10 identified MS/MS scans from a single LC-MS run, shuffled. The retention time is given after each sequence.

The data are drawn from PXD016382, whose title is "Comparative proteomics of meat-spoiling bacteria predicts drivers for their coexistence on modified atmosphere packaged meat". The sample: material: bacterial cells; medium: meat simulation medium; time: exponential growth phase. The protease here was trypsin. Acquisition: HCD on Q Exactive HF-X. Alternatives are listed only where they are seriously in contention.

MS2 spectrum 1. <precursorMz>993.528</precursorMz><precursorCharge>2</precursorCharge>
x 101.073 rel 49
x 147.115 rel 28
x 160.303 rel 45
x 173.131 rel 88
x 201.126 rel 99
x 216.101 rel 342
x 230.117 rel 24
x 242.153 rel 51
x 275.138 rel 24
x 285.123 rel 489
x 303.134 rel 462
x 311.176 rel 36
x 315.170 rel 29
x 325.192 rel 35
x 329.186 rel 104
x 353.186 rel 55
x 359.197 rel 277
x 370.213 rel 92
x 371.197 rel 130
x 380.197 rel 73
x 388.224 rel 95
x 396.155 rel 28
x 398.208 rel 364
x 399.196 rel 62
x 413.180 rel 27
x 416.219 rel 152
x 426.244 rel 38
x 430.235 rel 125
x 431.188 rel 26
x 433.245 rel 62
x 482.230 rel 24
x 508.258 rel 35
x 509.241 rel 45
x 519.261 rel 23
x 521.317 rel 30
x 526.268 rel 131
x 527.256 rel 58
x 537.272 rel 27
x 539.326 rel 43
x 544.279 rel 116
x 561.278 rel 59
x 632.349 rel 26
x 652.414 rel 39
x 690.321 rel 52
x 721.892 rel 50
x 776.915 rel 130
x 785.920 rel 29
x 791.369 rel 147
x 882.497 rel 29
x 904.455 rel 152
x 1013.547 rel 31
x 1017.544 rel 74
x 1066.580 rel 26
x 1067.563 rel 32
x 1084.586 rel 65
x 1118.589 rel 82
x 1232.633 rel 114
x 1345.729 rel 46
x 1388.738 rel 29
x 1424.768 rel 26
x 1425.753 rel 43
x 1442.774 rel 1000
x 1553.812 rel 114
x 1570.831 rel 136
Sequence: TNSIQPLNTIITEMAPDK (prob. 99%)
Explained peaks:
- y(13), 1442.774
- b(3)-H2O, 285.123
- b(3), 303.134
- b(4)-H2O, 398.208
- b(2), 216.101
- y(3), 359.197
- b(4), 416.219
- y(8), 904.455
- y(7), 791.369
- y(14), 1570.831
- b(5)-H2O, 526.268
- y(14)-H2O 2+, 776.915
- y(4), 430.235
- b(5), 544.279
- y(14)-NH3, 1553.812
- y(11), 1232.633
- internal SIQ, 329.186
- internal SI, 201.126
- a(4), 388.224
- internal SI-CO, 173.131
- y(10), 1118.589
- y(9), 1017.544
- b(4)-NH3, 399.196
- y(5), 561.278
- b(5)-NH3, 527.256
- y(6), 690.321
- internal IQ, 242.153
- y(13) 2+, 721.892
- imm(Q), 101.073
- y(12), 1345.729
- internal PLNTI, 539.326
- internal PLNTII, 652.414
- internal SIQ-H2O, 311.176
- internal PLN, 325.192
- internal NSI, 315.170
- y(14) 2+, 785.920
- y(1), 147.115
- y(13)-H2O, 1424.768
- a(3), 275.138
RT (min): 60.4

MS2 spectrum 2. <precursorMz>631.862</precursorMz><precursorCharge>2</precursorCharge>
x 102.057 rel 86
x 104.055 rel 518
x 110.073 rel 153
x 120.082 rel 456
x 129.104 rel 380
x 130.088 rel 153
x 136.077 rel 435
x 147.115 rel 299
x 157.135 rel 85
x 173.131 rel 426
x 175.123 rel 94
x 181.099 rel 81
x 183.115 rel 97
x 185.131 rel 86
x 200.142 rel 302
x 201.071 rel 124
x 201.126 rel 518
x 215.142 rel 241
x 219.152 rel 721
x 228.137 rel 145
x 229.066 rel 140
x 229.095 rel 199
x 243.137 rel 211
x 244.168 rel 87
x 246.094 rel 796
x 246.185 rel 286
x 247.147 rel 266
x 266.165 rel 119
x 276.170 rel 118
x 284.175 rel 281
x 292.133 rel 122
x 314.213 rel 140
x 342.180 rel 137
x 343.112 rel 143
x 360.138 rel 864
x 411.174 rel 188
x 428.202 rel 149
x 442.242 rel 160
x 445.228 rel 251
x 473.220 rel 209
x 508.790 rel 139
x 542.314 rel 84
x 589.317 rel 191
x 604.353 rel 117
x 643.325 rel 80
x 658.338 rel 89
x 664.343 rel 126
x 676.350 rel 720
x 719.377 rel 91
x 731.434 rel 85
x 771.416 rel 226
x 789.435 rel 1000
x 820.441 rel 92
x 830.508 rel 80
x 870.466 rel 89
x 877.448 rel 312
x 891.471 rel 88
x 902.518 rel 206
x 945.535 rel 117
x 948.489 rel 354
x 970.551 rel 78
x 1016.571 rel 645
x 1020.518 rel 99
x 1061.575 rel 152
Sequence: FVADVEKLDVK (prob. 99%)
Explained peaks:
- a(2), 219.152
- y(9), 1016.571
- imm(F), 120.082
- y(1)-H2O, 129.104
- y(1), 147.115
- y(2), 246.185
- b(2), 247.147
- b(7)-H2O, 771.416
- b(8), 902.518
- y(1)-NH3, 130.088
- y(9) 2+, 508.790
- y(8), 945.535
- imm(E), 102.057
- y(6), 731.434
- y(7), 830.508
Probable second peptide in the scan: SIIASADQSLTR (2+, m/z 631.35): b(2) 201.126, y(2) 276.170, b(3) 314.213, y(6) 719.377, y(8) 877.448, y(9) 948.489, y(10) 1061.575
RT (min): 43.0

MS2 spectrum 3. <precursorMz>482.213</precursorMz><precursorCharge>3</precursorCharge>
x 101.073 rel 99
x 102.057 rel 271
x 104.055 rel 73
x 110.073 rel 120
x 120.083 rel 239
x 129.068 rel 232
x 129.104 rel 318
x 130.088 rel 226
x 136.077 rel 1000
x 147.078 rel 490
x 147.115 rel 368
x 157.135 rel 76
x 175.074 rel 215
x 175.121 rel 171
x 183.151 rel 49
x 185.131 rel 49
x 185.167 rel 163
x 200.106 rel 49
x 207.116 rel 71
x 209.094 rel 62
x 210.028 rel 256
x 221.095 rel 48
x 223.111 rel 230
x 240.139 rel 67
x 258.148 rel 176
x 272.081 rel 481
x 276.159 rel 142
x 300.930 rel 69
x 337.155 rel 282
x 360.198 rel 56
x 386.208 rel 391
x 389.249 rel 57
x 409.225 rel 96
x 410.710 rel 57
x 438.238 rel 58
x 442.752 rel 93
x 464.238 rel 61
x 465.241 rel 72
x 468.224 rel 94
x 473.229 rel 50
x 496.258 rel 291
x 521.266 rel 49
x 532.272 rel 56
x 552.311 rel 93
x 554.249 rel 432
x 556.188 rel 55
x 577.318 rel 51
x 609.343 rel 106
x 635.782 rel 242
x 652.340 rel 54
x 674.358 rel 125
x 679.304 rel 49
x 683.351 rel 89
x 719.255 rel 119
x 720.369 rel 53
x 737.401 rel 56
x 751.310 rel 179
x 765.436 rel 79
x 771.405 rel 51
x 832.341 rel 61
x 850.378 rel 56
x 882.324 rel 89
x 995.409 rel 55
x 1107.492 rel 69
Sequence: SSYGDDHMYIEK (prob. 99%)
Explained peaks:
- imm(Y), 136.077
- a(2), 147.078
- y(9) 2+, 554.249
- y(1), 147.115
- y(1)-H2O, 129.104
- imm(E), 102.057
- y(10) 2+, 635.782
- y(1)-NH3, 130.088
- b(2), 175.074
- y(2)-H2O, 258.148
- y(2), 276.159
- imm(H), 110.073
- y(7) 2+, 468.224
- y(4), 552.311
- y(5), 683.351
- imm(M), 104.055
- y(9), 1107.492
- y(6) 2+, 410.710
- y(11) 2+, 679.304
RT (min): 34.6

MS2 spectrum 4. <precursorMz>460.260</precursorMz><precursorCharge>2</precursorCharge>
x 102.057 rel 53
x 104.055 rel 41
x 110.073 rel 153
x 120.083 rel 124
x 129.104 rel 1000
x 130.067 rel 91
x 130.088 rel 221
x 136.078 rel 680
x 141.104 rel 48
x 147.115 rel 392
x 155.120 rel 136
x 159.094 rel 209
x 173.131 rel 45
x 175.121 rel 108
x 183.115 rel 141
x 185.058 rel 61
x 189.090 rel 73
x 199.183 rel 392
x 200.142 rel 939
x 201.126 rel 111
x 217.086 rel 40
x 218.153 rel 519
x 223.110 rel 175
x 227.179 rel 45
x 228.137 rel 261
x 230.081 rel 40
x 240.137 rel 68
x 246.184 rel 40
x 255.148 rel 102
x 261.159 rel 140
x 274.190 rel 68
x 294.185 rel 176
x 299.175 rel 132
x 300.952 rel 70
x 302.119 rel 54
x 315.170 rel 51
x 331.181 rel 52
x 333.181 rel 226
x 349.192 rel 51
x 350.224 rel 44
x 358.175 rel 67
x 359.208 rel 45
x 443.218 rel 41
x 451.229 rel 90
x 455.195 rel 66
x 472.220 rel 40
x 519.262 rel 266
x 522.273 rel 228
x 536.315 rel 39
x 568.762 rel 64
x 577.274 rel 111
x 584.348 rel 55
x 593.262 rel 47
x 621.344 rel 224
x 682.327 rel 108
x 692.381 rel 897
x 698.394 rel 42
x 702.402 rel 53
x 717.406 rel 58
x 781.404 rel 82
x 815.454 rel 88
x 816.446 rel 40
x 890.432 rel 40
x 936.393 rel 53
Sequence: NIAVYSPR (prob. 98%)
Explained peaks:
- a(2), 200.142
- y(6), 692.381
- imm(Y), 136.078
- b(2), 228.137
- y(4), 522.273
- y(5), 621.344
- b(3), 299.175
- y(1), 175.121
- y(2)-NH3, 255.148
- y(3), 359.208
Probable second peptide in the scan: LIKNDNYWDAK (3+, m/z 460.58): y(1) 147.115, y(2) 218.153, b(2) 227.179, y(3) 333.181, y(4) 519.262, b(5) 584.348, y(5) 682.327, b(6) 698.394
RT (min): 36.1

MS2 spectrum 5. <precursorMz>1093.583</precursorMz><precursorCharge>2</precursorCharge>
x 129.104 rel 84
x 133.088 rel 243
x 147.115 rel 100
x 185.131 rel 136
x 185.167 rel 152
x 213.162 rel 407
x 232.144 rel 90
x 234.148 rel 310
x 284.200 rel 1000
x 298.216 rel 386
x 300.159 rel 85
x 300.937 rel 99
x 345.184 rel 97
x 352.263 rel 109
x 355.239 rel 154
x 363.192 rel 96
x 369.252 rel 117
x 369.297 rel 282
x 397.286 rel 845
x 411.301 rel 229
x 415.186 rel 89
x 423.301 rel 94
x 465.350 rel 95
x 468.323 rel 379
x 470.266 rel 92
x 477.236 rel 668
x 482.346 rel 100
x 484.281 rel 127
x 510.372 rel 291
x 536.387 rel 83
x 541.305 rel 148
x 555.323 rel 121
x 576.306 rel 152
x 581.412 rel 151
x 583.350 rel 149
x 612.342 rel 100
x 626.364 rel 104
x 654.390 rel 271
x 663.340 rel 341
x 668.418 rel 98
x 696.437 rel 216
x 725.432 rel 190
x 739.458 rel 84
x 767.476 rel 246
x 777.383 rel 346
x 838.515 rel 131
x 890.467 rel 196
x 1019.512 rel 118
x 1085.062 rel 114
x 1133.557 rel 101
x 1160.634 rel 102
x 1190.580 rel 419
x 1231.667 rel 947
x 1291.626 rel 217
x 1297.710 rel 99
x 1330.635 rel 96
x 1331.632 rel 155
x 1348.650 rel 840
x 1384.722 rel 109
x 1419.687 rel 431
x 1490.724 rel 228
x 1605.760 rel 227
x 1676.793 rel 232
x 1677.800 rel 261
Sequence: VLALLADAAGTGNELNSVNESK (prob. 99%)
Explained peaks:
- b(3), 284.200
- b(4), 397.286
- y(13), 1348.650
- y(4), 477.236
- y(14), 1419.687
- y(11), 1190.580
- b(2), 213.162
- internal LAL, 298.216
- y(7), 777.383
- y(6), 663.340
- y(2), 234.148
- b(5), 510.372
- y(17) iso1, 1677.800
- b(8), 767.476
- y(17), 1676.793
- internal LALL, 411.301
- y(15), 1490.724
- y(16), 1605.760
- y(12), 1291.626
- b(7), 696.437
- y(8), 890.467
- y(13)-NH3, 1331.632
- y(5), 576.306
- a(2), 185.167
- b(6), 581.412
- internal LA, 185.131
- b(9), 838.515
- y(9), 1019.512
- internal ALLA, 369.252
- parent-NH3 2+, 1085.062
- y(10), 1133.557
- y(1), 147.115
- y(3)-H2O, 345.184
- y(3), 363.192
- y(13)-H2O, 1330.635
- internal LAD, 300.159
- y(1)-H2O, 129.104
RT (min): 55.6

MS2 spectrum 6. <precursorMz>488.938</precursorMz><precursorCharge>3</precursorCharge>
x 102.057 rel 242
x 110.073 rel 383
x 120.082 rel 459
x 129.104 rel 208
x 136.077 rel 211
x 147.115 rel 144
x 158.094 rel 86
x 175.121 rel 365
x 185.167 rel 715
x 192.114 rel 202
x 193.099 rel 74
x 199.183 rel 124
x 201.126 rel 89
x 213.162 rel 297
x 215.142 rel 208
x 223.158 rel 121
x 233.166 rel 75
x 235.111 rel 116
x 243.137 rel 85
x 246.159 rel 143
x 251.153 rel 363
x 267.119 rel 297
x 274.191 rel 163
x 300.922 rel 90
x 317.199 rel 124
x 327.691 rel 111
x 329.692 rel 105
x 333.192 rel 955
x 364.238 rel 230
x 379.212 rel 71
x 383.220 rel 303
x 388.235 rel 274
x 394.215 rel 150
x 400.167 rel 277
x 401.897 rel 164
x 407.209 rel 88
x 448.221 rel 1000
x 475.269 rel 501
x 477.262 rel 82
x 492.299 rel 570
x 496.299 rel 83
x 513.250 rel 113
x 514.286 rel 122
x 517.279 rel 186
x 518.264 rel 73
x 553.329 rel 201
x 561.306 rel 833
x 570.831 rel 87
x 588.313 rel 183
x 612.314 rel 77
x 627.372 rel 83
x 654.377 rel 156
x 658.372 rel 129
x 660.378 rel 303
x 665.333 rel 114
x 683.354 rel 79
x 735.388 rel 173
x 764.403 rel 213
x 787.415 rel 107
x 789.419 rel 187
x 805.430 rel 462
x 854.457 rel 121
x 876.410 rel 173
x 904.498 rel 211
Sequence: LHLQPSEVIDGTR (prob. 99%)
Explained peaks:
- y(4), 448.221
- y(3), 333.192
- y(5), 561.306
- internal VI-CO, 185.167
- b(4), 492.299
- b(4)-NH3, 475.269
- b(7), 805.430
- imm(H), 110.073
- y(1), 175.121
- b(2), 251.153
- y(6), 660.378
- internal VI, 213.162
- imm(E), 102.057
- b(3), 364.238
- b(8), 904.498
- y(7), 789.419
- b(7)-H2O 2+, 394.215
- b(6)-H2O, 658.372
- a(2), 223.158
- b(7)-H2O, 787.415
- b(6)-H2O 2+, 329.692
- y(1)-NH3, 158.094
- internal HLQ, 379.212
RT (min): 42.3

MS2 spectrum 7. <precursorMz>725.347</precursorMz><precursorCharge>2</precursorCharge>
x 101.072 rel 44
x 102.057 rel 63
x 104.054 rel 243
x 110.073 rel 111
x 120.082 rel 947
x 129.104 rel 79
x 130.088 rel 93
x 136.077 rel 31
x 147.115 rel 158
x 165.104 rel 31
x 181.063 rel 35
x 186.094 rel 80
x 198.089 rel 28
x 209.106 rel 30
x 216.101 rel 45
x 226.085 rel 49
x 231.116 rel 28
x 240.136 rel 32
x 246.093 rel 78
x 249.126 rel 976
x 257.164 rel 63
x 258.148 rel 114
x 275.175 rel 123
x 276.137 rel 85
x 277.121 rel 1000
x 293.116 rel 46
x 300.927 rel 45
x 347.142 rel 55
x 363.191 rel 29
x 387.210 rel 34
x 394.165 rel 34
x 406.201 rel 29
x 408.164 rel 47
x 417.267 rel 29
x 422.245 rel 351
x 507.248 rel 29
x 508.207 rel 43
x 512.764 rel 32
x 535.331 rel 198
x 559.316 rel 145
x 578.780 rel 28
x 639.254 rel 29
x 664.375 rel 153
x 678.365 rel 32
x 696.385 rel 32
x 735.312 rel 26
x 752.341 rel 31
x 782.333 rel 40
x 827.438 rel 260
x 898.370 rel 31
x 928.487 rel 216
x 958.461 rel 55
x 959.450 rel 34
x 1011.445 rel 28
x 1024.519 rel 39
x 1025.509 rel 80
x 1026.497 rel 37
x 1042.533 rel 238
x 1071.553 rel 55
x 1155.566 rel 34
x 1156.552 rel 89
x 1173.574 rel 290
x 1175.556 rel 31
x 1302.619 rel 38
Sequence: FEMNTYEIFQK (prob. 99%)
Explained peaks:
- b(2), 277.121
- a(2), 249.126
- imm(F), 120.082
- y(3), 422.245
- y(9), 1173.574
- y(6), 827.438
- imm(M), 104.054
- y(8), 1042.533
- y(7), 928.487
- y(4), 535.331
- y(1), 147.115
- y(5), 664.375
- y(2), 275.175
- y(2)-NH3, 258.148
- y(1)-NH3, 130.088
- y(9)-NH3, 1156.552
- internal FQ, 276.137
- y(8)-NH3, 1025.509
- y(1)-H2O, 129.104
- internal MN, 246.093
- imm(E), 102.057
- y(2)-H2O, 257.164
- internal MNT, 347.142
- b(3), 408.164
- internal YE, 293.116
- internal NT, 216.101
- imm(Q), 101.072
- internal NTYE, 508.207
- y(8)-H2O, 1024.519
- y(10), 1302.619
- internal TYE, 394.165
- y(9)-H2O, 1155.566
- y(8)-H2O 2+, 512.764
- imm(Y), 136.077
- internal TYEI, 507.248
- internal YEI, 406.201
- internal NT-H2O, 198.089
- y(9)-NH3 2+, 578.780
RT (min): 53.5

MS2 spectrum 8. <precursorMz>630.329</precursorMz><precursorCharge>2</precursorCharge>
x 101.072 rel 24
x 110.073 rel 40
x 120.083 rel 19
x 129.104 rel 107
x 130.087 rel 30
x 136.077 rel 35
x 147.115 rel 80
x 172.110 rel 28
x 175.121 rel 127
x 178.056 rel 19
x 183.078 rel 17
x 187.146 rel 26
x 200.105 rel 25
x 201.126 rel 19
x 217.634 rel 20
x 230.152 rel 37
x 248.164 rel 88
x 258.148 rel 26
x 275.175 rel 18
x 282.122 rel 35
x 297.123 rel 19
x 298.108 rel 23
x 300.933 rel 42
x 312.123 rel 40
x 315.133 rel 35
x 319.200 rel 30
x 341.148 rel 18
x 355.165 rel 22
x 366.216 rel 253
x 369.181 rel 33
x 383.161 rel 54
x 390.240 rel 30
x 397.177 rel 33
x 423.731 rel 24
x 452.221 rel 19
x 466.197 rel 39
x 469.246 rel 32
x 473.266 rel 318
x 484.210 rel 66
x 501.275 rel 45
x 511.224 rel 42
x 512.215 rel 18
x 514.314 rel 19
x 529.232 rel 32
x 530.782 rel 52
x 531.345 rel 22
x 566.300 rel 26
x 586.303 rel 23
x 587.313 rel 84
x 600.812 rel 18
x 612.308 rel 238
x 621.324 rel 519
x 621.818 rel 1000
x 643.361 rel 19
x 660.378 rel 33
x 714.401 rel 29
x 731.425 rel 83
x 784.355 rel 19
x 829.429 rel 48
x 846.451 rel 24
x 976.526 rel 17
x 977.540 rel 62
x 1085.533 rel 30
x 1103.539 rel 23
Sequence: QADVDAEVTRR (prob. 99%)
Explained peaks:
- parent-NH3 2+, 621.818
- parent-H2O 2+, 621.324
- y(8) 2+, 473.266
- y(6) 2+, 366.216
- y(1), 175.121
- y(6), 731.425
- y(9) 2+, 530.782
- y(7)-NH3, 829.429
- b(5)-H2O, 511.224
- b(3), 315.133
- y(5), 660.378
- b(4)-NH3, 397.177
- b(5), 529.232
- b(10), 1085.533
- y(6)-NH3, 714.401
- a(2), 172.110
- y(10) 2+, 566.300
- b(2), 200.105
- y(7) 2+, 423.731
- y(7), 846.451
- a(1), 101.072
- b(3)-NH3, 298.108
- y(4), 531.345
- b(3)-H2O, 297.123
- y(4)-NH3, 514.314
- internal VT, 201.126
- y(5)-NH3, 643.361
- b(5)-NH3, 512.215
- b(2)-NH3, 183.078
RT (min): 27.5

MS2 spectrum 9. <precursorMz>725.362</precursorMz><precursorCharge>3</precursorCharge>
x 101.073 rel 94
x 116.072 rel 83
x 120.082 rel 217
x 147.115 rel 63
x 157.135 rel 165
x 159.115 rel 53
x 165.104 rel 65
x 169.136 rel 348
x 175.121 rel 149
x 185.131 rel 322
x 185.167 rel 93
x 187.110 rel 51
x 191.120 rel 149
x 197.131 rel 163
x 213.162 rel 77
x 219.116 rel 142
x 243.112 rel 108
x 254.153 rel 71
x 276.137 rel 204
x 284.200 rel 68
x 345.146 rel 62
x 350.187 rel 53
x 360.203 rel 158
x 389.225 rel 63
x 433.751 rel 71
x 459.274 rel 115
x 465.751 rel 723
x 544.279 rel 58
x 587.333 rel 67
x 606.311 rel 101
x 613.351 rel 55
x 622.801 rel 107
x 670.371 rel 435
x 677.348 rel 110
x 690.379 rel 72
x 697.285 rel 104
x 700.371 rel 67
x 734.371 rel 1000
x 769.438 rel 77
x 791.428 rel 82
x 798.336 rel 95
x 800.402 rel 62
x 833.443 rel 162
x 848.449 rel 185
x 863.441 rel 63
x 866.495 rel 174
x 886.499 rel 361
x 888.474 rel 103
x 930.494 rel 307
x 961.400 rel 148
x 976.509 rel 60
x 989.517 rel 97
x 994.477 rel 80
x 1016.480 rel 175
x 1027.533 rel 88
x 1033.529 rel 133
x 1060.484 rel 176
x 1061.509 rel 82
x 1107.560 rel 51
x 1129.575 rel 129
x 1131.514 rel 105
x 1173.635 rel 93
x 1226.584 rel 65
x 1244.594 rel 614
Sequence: IAVYTHDTDLDPVGAM(ox)VGQR (prob. 90%)
Explained peaks:
- y(7), 734.371
- y(9) 2+, 465.751
- b(11), 1244.594
- y(7)-CH4SO, 670.371
- internal PV-CO, 169.136
- b(2), 185.131
- y(9), 930.494
- b(9), 1016.480
- y(9)-CH4SO, 866.495
- a(2), 157.135
- internal PV, 197.131
- y(8), 833.443
- y(3), 360.203
- y(1), 175.121
- b(10), 1129.575
- y(4), 459.274
- y(6), 677.348
- b(11) 2+, 622.801
- y(5), 606.311
- imm(Q), 101.073
- y(8)-CH4SO, 769.438
- internal PVG, 254.153
- y(9)-CH4SO 2+, 433.751
- b(3), 284.200
- b(11)-H2O, 1226.584
- b(7), 800.402
- y(6)-CH4SO, 613.351
Probable second peptide in the scan: IVVYHATENLGGAGGFNQAVR (3+, m/z 725.05): b(2) 213.162, y(5) 587.333, y(7) 791.428, y(8) 848.449, y(10) 976.509, b(9) 1027.533, y(11) 1033.529
RT (min): 44.2

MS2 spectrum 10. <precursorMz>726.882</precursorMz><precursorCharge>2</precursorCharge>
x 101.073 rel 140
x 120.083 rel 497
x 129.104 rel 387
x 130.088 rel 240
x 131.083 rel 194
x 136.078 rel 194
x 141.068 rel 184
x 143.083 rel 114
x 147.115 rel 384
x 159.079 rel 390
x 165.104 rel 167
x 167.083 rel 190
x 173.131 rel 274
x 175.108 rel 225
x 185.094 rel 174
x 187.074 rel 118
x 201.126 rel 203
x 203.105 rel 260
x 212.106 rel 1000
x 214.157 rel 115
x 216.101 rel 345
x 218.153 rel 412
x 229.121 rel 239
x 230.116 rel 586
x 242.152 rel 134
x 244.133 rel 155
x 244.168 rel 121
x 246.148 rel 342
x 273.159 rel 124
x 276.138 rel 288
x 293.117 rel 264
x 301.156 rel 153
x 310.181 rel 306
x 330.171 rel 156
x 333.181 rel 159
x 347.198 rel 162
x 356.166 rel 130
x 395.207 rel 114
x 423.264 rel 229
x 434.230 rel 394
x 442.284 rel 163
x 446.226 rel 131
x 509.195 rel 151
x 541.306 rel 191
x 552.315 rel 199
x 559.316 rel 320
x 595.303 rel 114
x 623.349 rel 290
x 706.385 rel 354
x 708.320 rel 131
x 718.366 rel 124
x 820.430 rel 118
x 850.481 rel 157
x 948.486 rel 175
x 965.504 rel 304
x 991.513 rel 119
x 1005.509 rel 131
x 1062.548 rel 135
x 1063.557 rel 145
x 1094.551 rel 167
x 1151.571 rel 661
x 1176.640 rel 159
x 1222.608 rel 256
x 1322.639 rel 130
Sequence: TTDKLFNQGTTNL (prob. 99%)
Explained peaks:
- imm(F), 120.083
- b(6), 706.385
- y(2), 246.148
- b(5), 559.316
- b(2), 203.105
- y(2)-NH3, 229.121
- a(2), 175.108
- b(5)-H2O, 541.306
- b(8), 948.486
- b(2)-H2O, 185.094
- y(3), 347.198
- y(3)-NH3, 330.171
- imm(Q), 101.073
- b(9), 1005.509
- b(4), 446.226
- parent-NH3 2+, 718.366
- b(7), 820.430
- b(11)-H2O 2+, 595.303
RT (min): 45.0